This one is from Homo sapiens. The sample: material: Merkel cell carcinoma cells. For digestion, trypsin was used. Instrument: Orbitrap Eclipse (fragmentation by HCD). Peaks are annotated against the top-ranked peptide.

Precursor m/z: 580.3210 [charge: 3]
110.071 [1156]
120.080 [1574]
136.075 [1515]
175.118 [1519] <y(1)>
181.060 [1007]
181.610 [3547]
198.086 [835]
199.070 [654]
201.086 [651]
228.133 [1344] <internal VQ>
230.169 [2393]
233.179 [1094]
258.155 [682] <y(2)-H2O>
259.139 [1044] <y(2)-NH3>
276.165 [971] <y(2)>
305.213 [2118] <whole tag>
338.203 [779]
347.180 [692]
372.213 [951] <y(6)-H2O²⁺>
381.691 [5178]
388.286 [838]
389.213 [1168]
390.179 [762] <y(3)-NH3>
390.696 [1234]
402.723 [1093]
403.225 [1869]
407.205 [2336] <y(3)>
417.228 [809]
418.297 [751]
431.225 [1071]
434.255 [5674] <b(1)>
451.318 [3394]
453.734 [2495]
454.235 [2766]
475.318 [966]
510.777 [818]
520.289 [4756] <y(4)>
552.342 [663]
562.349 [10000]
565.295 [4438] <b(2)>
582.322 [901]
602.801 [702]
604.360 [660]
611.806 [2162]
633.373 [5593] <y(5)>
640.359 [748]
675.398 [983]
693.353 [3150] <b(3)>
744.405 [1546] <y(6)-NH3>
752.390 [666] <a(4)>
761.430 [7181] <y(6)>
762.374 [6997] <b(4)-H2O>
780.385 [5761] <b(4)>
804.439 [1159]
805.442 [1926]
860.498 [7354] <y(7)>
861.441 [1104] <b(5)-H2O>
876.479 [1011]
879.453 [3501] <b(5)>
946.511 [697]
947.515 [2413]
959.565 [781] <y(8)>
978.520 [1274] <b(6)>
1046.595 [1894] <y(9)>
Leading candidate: [+304.2071]-EMQSVVQLIMTR
Est. probability: 99%
Modified residues: a TMTpro tag on the N-terminus; Chemical formula: C68[13C]7H132N18[15N]2O22S2; Error: -1.7 ppm; Explained intensity: 53%; Cleavages seen: 11 of 11; Organism: Homo sapiens; Stretches of unproven order: none